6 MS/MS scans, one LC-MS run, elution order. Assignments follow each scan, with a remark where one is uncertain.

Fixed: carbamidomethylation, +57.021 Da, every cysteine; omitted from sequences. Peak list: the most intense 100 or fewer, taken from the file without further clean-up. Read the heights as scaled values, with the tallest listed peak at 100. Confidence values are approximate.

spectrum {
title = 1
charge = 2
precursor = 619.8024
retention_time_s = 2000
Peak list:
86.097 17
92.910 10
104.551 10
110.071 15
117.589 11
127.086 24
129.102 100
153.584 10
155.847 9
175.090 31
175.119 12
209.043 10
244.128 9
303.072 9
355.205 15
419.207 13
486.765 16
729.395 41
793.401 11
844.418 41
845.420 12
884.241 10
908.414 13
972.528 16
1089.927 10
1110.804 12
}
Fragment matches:
* 175.12 = y1+ +R
* 419.21 = y3+ +PM[+15.9949]
* 793.40 = y6+ +FQV
* 908.41 = y7+ +D
* 972.53 = y8-CH4SO+
* 175.09 = a2+
Putative peptide: AMKDFQVPM[+15.9949]R (prob. 0.90)

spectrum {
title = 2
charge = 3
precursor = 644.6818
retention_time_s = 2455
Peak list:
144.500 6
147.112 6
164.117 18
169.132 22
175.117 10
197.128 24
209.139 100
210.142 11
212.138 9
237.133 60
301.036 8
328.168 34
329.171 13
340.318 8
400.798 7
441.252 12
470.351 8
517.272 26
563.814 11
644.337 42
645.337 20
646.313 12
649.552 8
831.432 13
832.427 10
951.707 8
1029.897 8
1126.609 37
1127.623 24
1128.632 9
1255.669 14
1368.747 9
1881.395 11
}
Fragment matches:
* 175.12 = y1+ +R
* 517.27 = y5+
* 646.31 = y6+ +E
* 831.43 = y8+ +GK
* 1126.61 = y11+ +PVV
* 563.81 = y11++
* 1255.67 = y12+ +E
* 1368.75 = y13+ +I
* 237.13 = b2+ +HV
* 209.14 = a2+
* 169.13 = internal-VP-CO
* 197.13 = internal-VP
* 328.17 = internal-PVM
* 441.25 = internal-PVMI
* 210.14 = a2+ 13C
* 329.17 = internal-PVM 13C
Putative peptide: HVPVMIEPVVGKEPASSR (prob. 0.90)

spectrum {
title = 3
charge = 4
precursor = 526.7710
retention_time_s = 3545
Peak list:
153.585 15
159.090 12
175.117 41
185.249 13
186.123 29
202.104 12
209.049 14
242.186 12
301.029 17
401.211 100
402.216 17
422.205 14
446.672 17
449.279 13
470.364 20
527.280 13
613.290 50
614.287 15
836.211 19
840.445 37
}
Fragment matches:
* 175.12 = y1+ +R
* 401.21 = y3+ +PE
* 613.29 = y5+ +PD
* 242.19 = a3+
* 159.09 = imm(W)
* 402.22 = y3+ 13C
* 614.29 = y5+ 13C
Putative peptide: LGVSELKYDWTAKPDPER (prob. 0.60); alternatively anything else (prob. 0.40)

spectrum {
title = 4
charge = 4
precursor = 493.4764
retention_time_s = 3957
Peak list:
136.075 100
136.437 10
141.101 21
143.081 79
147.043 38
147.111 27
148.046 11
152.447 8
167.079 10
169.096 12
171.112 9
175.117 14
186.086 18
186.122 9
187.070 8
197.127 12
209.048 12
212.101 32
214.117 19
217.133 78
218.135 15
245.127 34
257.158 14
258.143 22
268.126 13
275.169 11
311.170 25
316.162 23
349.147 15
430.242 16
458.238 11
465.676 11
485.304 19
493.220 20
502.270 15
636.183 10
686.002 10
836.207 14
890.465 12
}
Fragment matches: -
Putative peptide: no confident match

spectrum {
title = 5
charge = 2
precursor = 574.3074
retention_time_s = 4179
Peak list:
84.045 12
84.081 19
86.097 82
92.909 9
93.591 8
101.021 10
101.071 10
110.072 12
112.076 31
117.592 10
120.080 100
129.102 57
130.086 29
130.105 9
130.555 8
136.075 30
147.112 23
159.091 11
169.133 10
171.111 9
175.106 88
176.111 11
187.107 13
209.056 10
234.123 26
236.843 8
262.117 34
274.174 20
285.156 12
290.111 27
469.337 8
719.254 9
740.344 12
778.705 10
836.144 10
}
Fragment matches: -
Putative peptide: no confident match

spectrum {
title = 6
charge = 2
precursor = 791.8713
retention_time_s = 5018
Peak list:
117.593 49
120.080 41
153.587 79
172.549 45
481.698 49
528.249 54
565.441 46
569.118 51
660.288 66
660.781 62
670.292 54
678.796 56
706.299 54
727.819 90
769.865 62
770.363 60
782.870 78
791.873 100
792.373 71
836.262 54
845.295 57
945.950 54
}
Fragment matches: -
Putative peptide: unassigned

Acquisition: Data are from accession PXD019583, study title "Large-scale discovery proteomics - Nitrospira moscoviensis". Sample origin: Nitrospira moscoviensis. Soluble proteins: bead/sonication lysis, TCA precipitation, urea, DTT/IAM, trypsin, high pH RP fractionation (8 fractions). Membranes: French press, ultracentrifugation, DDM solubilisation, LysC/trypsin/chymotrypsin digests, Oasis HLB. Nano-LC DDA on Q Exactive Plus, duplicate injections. Conditions of this sample: run type: fraction series; strain: M-1; genome: NZ_CP011801.1; material: cells; medium: NOB mineral salts medium with nitrite; setting: membrane bioreactor, steady state; extract: soluble protein fraction, high pH reversed-phase fractionated; fraction: high pH fraction 5. Proteins were proteolysed with trypsin.